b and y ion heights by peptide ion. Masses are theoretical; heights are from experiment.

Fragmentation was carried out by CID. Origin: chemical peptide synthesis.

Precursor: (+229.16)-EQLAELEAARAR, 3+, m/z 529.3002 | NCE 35
393.733 : 100 [y7^2] / 800.435 : 72 [b5] / 671.393 : 47 [b4] / 272.669 : 41 [y5^2] / 706.391 : 36 [b11^2]
600.355 : 29 [b3] / 670.872 : 21 [b10^2] / 487.271 : 19 [b2] / 614.344 : 16 [y11^2] / 544.331 : 11 [y5]
175.119 : 10 [y1] / 1042.562 : 10 [b7] / 913.519 : 9 [b6] / 402.257 : 8 [y3] / 673.374 : 8 [y6]
359.213 : 7 [b1] / 246.156 : 6 [y2] / 473.294 : 6 [y4] / 550.315 : 6 [y10^2] / 337.191 : 5 [y6^2]
458.254 : 5 [y8^2] / 493.773 : 5 [y9^2] / 786.458 : 4 [y7] / 201.632 : 3 [y3^2] / 237.151 : 2 [y4^2]
915.501 : 2 [y8]

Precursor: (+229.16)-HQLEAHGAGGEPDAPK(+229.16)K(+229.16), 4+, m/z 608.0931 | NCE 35
451.315 : 100 [y4^2] / 557.355 : 26 [y6^2] / 658.831 : 25 [b11^2] / 678.898 : 24 [y9^2] / 764.871 : 24 [b13^2]
742.927 : 21 [y11^2] / 501.770 : 18 [b7^2] / 541.307 : 15 [y12^3] / 564.986 : 15 [y13^3] / 537.288 : 14 [b8^2]
808.451 : 13 [b5] / 473.259 : 12 [b6^2] / 737.414 : 12 [b4] / 714.417 : 7 [y10^2] / 565.799 : 6 [b9^2]
415.797 : 5 [y3^2] / 650.387 : 5 [y8^2] / 404.729 : 4 [b5^2] / 495.288 : 4 [b2] / 811.457 : 4 [y12^2]
594.310 : 3 [b10^2] / 367.229 : 2 [b1] / 369.211 : 2 [b4^2] / 733.534 : 2 [y2] / 945.510 : 2 [b6]
248.147 : 1 [b2^2] / 376.276 : 1 [y1] / 621.877 : 1 [y7^2] / 645.695 : 1 [y15^3] / 800.389 : 1 [b14^2]
830.586 : 1 [y3] / 901.624 : 1 [y4]

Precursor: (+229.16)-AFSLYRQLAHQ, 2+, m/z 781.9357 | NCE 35
708.901 : 100 [b10^2] / 1279.736 : 13 [b9] / 640.372 : 12 [b9^2] / 1262.664 : 11 [y10] / 752.416 : 8 [y6]
1416.795 : 6 [b10] / 604.853 : 5 [b8^2] / 648.392 : 5 [b4] / 1115.596 : 5 [y9] / 301.207 : 4 [b1]
915.480 : 4 [y7] / 967.556 : 4 [b6] / 1208.699 : 4 [b8] / 284.135 : 3 [y2] / 448.276 : 3 [b2]
535.308 : 3 [b3] / 811.455 : 3 [b5] / 1028.564 : 3 [y8] / 1095.615 : 3 [b7] / 484.282 : 2 [b6^2]
548.311 : 2 [b7^2] / 355.172 : 1 [y3] / 514.785 : 1 [y8^2] / 631.836 : 1 [y10^2]

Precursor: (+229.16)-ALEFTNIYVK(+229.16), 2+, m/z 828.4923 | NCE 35
638.407 : 100 [y3] / 543.334 : 90 [b3] / 376.276 : 75 [y1] / 1113.651 : 73 [y7] / 1018.577 : 68 [b7]
1280.709 : 56 [b9] / 905.493 : 51 [b6] / 690.402 : 50 [b4] / 966.582 : 50 [y6] / 1181.640 : 48 [b8]
475.344 : 42 [y2] / 751.492 : 38 [y4] / 1242.693 : 38 [y8] / 414.291 : 33 [b2] / 1355.777 : 31 [y9]
865.534 : 30 [y5] / 301.207 : 29 [b1] / 791.450 : 27 [b5]

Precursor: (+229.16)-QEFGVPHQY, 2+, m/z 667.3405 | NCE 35
790.430 : 100 [b5] / 576.804 : 53 [b8^2] / 544.251 : 35 [y4] / 512.774 : 19 [b7^2] / 1024.541 : 16 [b7]
691.361 : 8 [b4] / 310.140 : 4 [y2] / 487.271 : 4 [b2] / 447.199 : 3 [y3] / 634.340 : 3 [b3]
887.482 : 3 [b6] / 847.410 : 2 [y7] / 358.229 : 1 [b1]

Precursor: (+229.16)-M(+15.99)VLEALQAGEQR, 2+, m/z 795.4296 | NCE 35
872.458 : 100 [y8] / 1114.585 : 64 [y10] / 303.178 : 61 [y2] / 1213.654 : 56 [y11] / 1001.501 : 55 [y9]
718.401 : 42 [b4] / 688.337 : 32 [y6] / 1287.682 : 31 [b10] / 902.522 : 29 [b6] / 560.279 : 28 [y5]
1030.580 : 25 [b7] / 801.421 : 23 [y7] / 377.206 : 22 [b1] / 476.274 : 19 [b2] / 489.242 : 19 [y4]
589.358 : 18 [b3] / 1101.618 : 16 [b8] / 1415.740 : 9 [b11] / 1158.639 : 6 [b9] / 432.220 : 5 [y3]
344.672 : 1 [y6^2] / 607.330 : 1 [y11^2]

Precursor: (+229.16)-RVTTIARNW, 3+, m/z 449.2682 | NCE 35
546.278 : 100 [y4] / 659.362 : 50 [y5] / 193.639 : 33 [b1^2] / 330.185 : 33 [y5^2] / 436.282 : 33 [b6^2]
514.332 : 33 [b7^2] / 344.221 : 17 [b4^2] / 400.763 : 17 [b5^2] / 571.354 : 17 [b8^2] / 760.410 : 17 [y6]

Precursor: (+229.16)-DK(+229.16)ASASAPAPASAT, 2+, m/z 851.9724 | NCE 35
629.364 : 100 [b9^2] / 792.443 : 86 [b13^2] / 1089.630 : 81 [b7] / 1257.720 : 78 [b9] / 713.409 : 69 [b11^2]
756.925 : 65 [b12^2] / 446.225 : 44 [y5] / 614.314 : 30 [y7] / 545.319 : 28 [b7^2] / 1018.593 : 18 [b6]
677.890 : 13 [b10^2] / 931.561 : 13 [b5] / 773.492 : 12 [b3] / 843.421 : 12 [y10] / 685.352 : 11 [y8]
345.197 : 9 [b1] / 593.845 : 8 [b8^2] / 1358.748 : 7 [y13] / 772.384 : 5 [y9] / 860.524 : 4 [b4]
702.455 : 3 [b2] / 1001.490 : 3 [y12] / 517.262 : 2 [y6] / 679.878 : 2 [y13^2] / 1186.683 : 2 [b8]
930.453 : 1 [y11]

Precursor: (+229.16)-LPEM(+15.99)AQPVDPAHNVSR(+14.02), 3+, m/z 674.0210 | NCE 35
652.839 : 100 [y12^2] / 553.291 : 39 [y10^2] / 915.481 : 29 [b6] / 794.427 : 26 [y7] / 1105.575 : 26 [y10]
397.717 : 22 [y7^2] / 916.464 : 16 [b15^2] / 909.454 : 15 [y8] / 343.254 : 12 [b1] / 716.385 : 11 [b4]
569.350 : 9 [b3] / 455.230 : 7 [y8^2] / 787.422 : 7 [b5] / 313.672 : 6 [y5^2] / 489.278 : 6 [y4]
839.404 : 6 [y15^2] / 1226.629 : 6 [b9] / 626.337 : 5 [y5] / 349.191 : 2 [y6^2] / 375.235 : 2 [y3]
697.374 : 2 [y6] / 766.392 : 2 [b12^2] / 823.414 : 2 [b13^2] / 872.948 : 2 [b14^2] / 1008.522 : 2 [y9]
1111.602 : 2 [b8] / 276.167 : 1 [y2] / 440.307 : 1 [b2] / 726.357 : 1 [y13^2]

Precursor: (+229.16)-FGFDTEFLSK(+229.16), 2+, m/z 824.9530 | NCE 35
696.355 : 100 [b4] / 953.551 : 86 [y6] / 723.460 : 28 [y4] / 926.446 : 22 [b6] / 1272.667 : 22 [y9]
463.308 : 19 [y2] / 1273.630 : 17 [b9] / 1073.514 : 16 [b7] / 1186.598 : 16 [b8] / 1068.578 : 15 [y7]
797.403 : 14 [b5] / 376.276 : 12 [y1] / 377.239 : 12 [b1] / 576.392 : 12 [y3] / 852.503 : 10 [y5]
434.260 : 9 [b2] / 581.328 : 9 [b3] / 1215.646 : 7 [y8]

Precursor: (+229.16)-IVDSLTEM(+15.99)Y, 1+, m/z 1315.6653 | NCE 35
987.556 : 100 [b7] / 557.350 : 73 [b3] / 1134.591 : 44 [b8] / 757.466 : 42 [b5] / 858.513 : 37 [b6]
644.382 : 23 [b4] / 442.323 : 10 [b2] / 973.418 : 3 [y8] / 759.323 : 1 [y6]

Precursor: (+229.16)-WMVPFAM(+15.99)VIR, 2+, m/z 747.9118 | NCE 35
646.358 : 100 [b3] / 1207.620 : 96 [b8] / 849.465 : 75 [y7] / 288.203 : 56 [y2] / 547.290 : 48 [b2]
416.250 : 33 [b1] / 1079.574 : 33 [y9] / 948.534 : 22 [y8] / 1320.705 : 15 [b9] / 890.480 : 10 [b5]
961.517 : 7 [b6] / 1108.552 : 6 [b7] / 376.710 : 5 [y6^2] / 387.271 : 2 [y3] / 605.344 : 2 [y5]
534.307 : 1 [y4]

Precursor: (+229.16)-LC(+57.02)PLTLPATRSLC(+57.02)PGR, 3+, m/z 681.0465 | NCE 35
849.943 : 100 [y15^2] / 769.927 : 68 [y14^2] / 503.285 : 34 [b2] / 856.973 : 33 [b13^2] / 934.010 : 32 [b15^2]
689.340 : 29 [y6] / 927.553 : 25 [b6] / 814.469 : 24 [b5] / 343.254 : 21 [b1] / 664.859 : 20 [y12^2]
614.335 : 16 [y11^2] / 489.224 : 10 [y4] / 557.793 : 10 [y10^2] / 602.308 : 10 [y5] / 713.422 : 10 [b4]
721.401 : 10 [y13^2] / 905.499 : 10 [b14^2] / 329.193 : 9 [y3] / 776.958 : 9 [b12^2] / 473.748 : 8 [y8^2]
600.338 : 5 [b3] / 720.416 : 5 [b11^2] / 845.441 : 5 [y7] / 509.267 : 3 [y9^2] / 946.489 : 3 [y8]
1017.526 : 3 [y9] / 423.224 : 2 [y7^2] / 1095.643 : 2 [b8] / 1114.579 : 2 [y10]

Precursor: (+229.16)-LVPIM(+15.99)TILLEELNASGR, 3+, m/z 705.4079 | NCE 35
504.252 : 100 [y5] / 232.140 : 61 [y2] / 875.422 : 55 [y8] / 319.172 : 48 [y3] / 442.323 : 45 [b2]
617.337 : 45 [y6] / 390.210 : 42 [y4] / 652.460 : 35 [b4] / 746.379 : 29 [y7] / 1013.627 : 26 [b7]
988.506 : 23 [y9] / 1126.711 : 16 [b8] / 607.841 : 13 [y11^2] / 1101.590 : 13 [y10] / 551.299 : 10 [y10^2]
900.543 : 10 [b6] / 1239.795 : 10 [b9] / 658.364 : 6 [y12^2] / 799.495 : 6 [b5] / 343.254 : 3 [b1]
494.757 : 3 [y9^2] / 886.485 : 3 [y16^2] / 1368.837 : 3 [b10]